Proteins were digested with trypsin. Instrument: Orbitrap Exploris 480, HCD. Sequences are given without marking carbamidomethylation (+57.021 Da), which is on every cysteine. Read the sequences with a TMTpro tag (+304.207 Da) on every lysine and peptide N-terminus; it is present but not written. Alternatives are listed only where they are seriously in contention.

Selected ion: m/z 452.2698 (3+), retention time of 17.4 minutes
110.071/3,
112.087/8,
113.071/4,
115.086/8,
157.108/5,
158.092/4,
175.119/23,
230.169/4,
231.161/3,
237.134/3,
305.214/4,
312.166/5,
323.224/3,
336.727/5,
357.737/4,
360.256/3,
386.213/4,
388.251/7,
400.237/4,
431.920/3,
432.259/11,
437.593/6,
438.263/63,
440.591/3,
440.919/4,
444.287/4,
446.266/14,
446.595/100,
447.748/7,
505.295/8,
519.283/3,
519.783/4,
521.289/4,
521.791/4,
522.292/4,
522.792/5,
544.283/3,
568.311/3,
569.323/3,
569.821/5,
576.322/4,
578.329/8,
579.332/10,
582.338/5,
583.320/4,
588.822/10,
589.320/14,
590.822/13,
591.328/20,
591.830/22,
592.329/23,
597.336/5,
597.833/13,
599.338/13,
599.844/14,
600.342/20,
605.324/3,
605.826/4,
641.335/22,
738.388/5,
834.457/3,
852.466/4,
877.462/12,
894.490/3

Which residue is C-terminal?
Arginine, written R.

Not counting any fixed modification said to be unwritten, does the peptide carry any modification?
Negative.

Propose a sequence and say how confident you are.
RPRPGTGPGR
Match confidence: 0.99
Could also be: none

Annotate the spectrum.
446.595	precursor-NH3+++
175.119	y1
641.335	y7
446.266	precursor-H2O+++
877.462	y9-NH3
505.295	b7-NH3++
112.087	immonium R-NH3
447.748	y9++
582.338	b9-NH3++
157.108	y1-H2O
312.166	y3-NH3
158.092	y1-NH3
357.737	b3++
386.213	y4
305.214	cleaved tag
894.490	y9
544.283	y6
231.161	b1++

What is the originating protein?
Prolargin (PRELP, P51888), residues 25 to 34.